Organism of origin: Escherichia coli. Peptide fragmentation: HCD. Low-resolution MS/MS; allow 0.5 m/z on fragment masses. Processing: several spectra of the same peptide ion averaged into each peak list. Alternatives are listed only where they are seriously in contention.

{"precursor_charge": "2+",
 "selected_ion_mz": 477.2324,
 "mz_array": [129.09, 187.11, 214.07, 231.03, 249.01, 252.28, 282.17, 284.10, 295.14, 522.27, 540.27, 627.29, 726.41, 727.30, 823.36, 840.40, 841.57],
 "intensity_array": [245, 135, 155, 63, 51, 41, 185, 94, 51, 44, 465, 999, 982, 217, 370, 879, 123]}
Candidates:
1) INVSYDDK | high, 99%
Share of listed intensity explained: 85%; Bond coverage: 4 of 7; Residues the ladder does not order: Y5-K8
Assignments: 540.27: y4, 627.29: y5, 726.41: y6, 840.40: y7, 129.09: y1-H2O, 522.27: y4-H2O, 823.36: y7-NH3, 727.30: y6 isotope, 841.57: y7 isotope